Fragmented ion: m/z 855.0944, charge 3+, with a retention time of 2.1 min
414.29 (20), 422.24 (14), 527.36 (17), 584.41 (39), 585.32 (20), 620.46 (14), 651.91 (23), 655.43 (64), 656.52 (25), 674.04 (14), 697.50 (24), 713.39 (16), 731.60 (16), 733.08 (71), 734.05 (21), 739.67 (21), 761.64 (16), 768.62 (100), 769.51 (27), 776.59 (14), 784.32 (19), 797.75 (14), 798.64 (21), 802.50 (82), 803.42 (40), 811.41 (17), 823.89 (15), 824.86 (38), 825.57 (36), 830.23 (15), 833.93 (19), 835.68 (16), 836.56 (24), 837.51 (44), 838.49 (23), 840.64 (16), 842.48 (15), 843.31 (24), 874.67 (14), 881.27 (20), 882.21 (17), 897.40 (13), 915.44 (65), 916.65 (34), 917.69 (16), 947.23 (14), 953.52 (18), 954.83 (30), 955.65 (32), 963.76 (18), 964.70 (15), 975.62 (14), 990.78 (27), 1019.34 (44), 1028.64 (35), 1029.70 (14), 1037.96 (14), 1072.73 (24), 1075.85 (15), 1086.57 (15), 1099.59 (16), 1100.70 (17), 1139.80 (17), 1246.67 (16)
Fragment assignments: 414.29: y4 | 527.36: y5 | 584.41: y6 | 655.43: y7 | 802.50: y8 | 915.44: y9 | 1028.64: y10 | 1099.59: y11 | 739.67: y14++ | 713.39: b7 | 1086.57: b10 | 1246.67: b11 | 697.50: b12++ | 733.08: b13++ | 768.62: b14++ | 824.86: b15++ | 990.78: b18++ | 1019.34: b19++ | 1075.85: b20++ | 585.32: y6 isotope | 656.52: y7 isotope | 803.42: y8 isotope | 1029.70: y10 isotope
Suggested sequence: FPDPAANPYLC[Carbamidomethyl]FAALLM[Oxidation]AGLD[Dehydrated]GIK
ID confidence: 0.35
Also possible: none found

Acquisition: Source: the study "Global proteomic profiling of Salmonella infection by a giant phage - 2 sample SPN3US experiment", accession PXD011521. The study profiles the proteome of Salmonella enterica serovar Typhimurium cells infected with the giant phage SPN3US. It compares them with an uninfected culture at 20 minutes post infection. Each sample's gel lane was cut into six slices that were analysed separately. Protease: trypsin. MS/MS acquired on LTQ Orbitrap Velos. Fragment masses are of low resolution, good to about 0.5 m/z.